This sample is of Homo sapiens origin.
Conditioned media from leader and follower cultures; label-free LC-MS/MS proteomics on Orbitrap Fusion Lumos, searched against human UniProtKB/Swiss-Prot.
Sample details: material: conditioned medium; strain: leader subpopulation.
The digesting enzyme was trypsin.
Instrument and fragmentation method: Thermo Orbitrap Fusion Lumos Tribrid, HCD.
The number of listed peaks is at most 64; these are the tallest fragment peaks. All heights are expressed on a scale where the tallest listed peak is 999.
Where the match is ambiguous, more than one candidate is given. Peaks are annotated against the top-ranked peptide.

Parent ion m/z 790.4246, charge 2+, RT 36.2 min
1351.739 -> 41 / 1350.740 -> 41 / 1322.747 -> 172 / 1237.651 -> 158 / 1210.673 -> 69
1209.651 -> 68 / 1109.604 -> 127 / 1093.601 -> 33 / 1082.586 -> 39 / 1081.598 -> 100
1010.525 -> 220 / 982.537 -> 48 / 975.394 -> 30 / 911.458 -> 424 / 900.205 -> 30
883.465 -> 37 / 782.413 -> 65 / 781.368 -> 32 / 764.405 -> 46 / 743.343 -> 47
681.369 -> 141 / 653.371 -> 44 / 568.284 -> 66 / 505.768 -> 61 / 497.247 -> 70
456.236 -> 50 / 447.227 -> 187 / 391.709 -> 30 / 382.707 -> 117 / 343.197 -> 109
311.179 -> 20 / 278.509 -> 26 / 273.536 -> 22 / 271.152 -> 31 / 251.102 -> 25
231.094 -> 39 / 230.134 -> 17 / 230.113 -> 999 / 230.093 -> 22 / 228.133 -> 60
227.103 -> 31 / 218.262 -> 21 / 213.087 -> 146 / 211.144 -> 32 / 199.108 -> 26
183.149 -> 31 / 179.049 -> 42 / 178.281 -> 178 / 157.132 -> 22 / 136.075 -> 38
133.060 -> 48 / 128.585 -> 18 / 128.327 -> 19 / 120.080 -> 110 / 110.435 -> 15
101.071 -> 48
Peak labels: 230.113 (y2) | 911.458 (b8) | 1010.525 (b9) | 447.227 (b8-H2O^2+) | 1322.747 (a12) | 1237.651 (b11) | 213.087 (y2-NH3) | 681.369 (b6) | 1109.604 (b10) | 382.707 (b7-H2O^2+) | 343.197 (y3) | 1081.598 (a10) | 497.247 (b4) | 1209.651 (a11) | 568.284 (b5) | 782.413 (b7) | 505.768 (b9^2+) | 228.133 (internal VQ) | 456.236 (b8^2+) | 982.537 (a9) | 101.071 (imm. Q) | 133.060 (y1) | 764.405 (b7-H2O) | 653.371 (a6) | 1351.739 (b12 13C) | 1350.740 (b12) | 883.465 (a8) | 211.144 (internal LP) | 227.103 (internal PE) | 271.152 (b2) | 183.149 (internal LP-CO) | 391.709 (b7^2+) | 199.108 (internal PE-CO)
Match: RNPEAITEVVQLPN
Estimated confidence: 99%
Modifications: none | Mass error: -1.2 ppm | Share of listed intensity explained: 81% | Cleavages seen: 11 of 13 | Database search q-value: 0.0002 | Protein's organism: Homo sapiens